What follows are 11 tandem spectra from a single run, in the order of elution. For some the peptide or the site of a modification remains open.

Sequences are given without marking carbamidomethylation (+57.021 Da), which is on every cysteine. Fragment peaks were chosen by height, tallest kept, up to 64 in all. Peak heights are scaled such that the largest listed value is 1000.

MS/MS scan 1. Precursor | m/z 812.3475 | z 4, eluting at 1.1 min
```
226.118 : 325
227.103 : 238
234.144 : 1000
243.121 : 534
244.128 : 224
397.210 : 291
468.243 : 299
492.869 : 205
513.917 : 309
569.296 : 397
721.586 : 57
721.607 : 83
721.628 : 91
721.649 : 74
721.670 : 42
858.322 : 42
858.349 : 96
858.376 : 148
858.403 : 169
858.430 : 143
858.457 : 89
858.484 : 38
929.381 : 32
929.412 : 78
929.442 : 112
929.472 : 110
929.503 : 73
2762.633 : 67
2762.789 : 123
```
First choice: unidentified

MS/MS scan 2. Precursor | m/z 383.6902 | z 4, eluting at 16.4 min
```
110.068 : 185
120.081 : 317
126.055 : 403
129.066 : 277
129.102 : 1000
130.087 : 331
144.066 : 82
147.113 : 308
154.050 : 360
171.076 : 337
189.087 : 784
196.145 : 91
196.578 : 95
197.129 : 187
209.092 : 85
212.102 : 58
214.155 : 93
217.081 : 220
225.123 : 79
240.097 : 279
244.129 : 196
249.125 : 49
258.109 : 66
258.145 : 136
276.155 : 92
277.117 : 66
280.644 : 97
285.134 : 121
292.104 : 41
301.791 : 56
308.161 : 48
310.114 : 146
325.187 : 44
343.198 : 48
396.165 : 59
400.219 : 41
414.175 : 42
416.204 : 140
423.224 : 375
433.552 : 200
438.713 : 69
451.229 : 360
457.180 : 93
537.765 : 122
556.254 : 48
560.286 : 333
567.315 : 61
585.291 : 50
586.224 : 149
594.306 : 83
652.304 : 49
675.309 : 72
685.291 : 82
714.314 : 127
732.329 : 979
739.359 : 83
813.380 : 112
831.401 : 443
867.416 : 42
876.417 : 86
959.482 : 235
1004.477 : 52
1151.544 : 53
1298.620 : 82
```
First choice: no confident match

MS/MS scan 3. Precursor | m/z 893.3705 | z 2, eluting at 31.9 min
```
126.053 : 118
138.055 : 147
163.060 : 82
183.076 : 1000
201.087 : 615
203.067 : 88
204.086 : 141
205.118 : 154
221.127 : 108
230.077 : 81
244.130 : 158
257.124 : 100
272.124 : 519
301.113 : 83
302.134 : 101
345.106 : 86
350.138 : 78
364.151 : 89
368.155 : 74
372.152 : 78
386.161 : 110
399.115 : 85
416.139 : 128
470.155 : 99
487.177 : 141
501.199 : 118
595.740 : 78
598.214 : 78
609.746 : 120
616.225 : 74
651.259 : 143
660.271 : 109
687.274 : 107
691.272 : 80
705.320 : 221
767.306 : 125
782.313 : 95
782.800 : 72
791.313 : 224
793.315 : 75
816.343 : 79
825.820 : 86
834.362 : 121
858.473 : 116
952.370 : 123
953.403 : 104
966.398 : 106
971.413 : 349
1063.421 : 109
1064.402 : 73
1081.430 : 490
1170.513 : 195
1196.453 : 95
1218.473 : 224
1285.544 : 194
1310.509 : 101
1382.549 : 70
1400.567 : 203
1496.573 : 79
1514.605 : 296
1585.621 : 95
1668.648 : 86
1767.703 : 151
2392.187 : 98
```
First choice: unidentified

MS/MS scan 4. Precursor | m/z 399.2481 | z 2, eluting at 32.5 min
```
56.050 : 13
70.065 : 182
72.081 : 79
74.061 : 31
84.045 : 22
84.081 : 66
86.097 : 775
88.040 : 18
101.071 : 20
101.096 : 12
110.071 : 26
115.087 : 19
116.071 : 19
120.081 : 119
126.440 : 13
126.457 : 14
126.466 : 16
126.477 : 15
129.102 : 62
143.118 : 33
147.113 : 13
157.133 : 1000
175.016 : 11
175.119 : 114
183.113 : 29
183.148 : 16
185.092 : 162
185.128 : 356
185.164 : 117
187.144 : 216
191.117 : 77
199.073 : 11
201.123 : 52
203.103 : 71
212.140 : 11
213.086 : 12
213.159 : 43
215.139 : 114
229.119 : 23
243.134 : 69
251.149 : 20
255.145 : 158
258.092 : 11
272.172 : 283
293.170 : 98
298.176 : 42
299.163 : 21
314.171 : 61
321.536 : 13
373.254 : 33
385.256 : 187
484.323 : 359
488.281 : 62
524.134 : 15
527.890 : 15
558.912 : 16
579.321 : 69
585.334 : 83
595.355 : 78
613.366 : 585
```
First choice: unassigned

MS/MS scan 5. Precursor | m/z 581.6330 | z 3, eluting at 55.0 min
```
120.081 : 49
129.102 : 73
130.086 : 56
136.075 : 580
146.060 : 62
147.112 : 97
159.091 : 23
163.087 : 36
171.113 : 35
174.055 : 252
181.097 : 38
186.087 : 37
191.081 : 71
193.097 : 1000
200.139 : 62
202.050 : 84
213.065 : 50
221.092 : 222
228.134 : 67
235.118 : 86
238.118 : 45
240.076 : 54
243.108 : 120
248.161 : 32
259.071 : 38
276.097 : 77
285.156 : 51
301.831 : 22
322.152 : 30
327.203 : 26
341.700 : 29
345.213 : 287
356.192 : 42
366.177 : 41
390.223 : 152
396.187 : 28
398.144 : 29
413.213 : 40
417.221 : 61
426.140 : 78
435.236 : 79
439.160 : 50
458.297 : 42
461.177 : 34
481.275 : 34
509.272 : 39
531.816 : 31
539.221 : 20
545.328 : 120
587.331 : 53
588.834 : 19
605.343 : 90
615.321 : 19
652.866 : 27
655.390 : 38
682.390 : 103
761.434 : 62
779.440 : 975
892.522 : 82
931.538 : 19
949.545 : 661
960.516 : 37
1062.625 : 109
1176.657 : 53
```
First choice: no confident match

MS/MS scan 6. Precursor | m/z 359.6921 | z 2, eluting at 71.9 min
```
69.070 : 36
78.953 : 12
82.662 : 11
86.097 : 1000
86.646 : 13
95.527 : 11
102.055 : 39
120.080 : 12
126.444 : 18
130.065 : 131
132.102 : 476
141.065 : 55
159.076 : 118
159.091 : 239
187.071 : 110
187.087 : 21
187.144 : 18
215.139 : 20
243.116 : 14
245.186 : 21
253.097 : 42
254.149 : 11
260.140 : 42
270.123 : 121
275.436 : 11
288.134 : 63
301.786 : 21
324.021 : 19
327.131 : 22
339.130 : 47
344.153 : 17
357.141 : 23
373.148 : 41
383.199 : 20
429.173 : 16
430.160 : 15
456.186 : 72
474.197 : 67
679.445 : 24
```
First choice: unassigned

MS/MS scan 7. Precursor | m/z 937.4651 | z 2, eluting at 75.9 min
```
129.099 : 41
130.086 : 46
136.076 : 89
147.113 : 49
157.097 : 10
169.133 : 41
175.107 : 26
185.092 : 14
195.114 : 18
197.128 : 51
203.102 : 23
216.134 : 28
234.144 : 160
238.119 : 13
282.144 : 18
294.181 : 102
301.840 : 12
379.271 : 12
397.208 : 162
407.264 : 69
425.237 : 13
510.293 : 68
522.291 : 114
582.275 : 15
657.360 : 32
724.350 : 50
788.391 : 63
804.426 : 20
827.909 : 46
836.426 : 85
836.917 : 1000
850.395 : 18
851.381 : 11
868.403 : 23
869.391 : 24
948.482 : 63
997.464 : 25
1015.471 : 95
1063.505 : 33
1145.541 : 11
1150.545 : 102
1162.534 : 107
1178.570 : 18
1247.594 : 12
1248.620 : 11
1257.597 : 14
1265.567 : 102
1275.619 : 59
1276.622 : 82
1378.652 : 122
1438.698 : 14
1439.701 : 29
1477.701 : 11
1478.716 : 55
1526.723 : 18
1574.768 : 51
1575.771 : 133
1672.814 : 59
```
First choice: unidentified

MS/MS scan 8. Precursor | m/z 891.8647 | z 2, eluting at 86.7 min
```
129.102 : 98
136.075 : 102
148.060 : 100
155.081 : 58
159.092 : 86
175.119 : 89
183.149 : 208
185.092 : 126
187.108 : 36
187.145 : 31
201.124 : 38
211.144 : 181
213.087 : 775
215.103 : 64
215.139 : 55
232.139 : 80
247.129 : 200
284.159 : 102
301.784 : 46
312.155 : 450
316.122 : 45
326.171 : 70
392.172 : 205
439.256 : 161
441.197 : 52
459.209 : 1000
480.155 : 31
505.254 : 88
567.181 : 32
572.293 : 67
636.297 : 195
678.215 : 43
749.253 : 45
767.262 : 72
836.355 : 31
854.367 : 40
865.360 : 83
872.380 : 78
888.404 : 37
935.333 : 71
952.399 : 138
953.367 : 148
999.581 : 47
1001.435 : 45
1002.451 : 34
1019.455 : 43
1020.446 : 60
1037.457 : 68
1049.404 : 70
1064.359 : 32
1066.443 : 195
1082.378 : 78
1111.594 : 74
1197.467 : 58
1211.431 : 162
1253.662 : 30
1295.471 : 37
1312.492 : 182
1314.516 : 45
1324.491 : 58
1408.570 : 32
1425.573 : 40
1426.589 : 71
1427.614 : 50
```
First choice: no confident match
Several fragments fit a peptide of similar m/z: MPIDGSTSTFPIIDMNSNDMICGR [z=3] - y1 at 175.119 | y2 at 232.139 | y3 at 392.172 | y4 at 505.254 | y5 at 636.297 | y7 at 865.360 | y8 at 952.399 | b10 at 1037.457 | y9 at 1066.443

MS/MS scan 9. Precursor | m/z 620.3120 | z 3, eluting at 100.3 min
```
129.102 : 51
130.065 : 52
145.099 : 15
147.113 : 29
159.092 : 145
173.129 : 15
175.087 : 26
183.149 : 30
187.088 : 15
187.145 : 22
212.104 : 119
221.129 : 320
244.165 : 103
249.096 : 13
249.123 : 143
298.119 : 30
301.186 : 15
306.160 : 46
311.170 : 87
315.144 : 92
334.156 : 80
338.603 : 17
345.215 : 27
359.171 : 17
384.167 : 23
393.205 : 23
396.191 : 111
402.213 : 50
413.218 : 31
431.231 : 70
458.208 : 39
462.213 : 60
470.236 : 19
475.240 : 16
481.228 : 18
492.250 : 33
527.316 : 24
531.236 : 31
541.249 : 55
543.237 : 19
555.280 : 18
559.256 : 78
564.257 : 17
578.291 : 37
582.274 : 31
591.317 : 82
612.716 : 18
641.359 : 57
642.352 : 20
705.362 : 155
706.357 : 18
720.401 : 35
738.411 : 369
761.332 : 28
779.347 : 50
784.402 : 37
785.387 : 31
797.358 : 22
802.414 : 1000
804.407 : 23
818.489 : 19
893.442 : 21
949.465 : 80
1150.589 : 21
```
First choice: no peptide assigned

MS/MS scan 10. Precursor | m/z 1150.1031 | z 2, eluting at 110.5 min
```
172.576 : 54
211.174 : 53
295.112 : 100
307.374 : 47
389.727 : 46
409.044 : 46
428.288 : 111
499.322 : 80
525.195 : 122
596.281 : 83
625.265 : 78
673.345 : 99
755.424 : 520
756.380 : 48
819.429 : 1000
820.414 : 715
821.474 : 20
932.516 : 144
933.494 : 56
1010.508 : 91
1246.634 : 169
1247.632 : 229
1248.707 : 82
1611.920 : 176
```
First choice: no reliable match

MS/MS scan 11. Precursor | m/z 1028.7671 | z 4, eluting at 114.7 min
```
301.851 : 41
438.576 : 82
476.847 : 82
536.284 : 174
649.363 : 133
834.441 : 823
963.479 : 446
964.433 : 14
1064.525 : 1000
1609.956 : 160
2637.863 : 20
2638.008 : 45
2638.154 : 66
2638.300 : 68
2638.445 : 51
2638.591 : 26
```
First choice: unassigned

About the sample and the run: The analysed material came from Sordaria macrospora. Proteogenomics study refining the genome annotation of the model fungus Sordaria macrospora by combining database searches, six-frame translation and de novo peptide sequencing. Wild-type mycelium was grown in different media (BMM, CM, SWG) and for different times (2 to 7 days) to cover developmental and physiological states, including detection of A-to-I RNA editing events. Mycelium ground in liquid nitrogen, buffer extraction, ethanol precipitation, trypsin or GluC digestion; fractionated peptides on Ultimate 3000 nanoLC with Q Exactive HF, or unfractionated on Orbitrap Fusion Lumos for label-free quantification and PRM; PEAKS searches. Sample conditions: strain: R19027 (wild type); genotype: wild type; genome: PRJNA391581; material: mycelium; time: 7 days; medium: BMM liquid medium; method: trypsin digestion, pH 8. The peptides result from digestion with trypsin.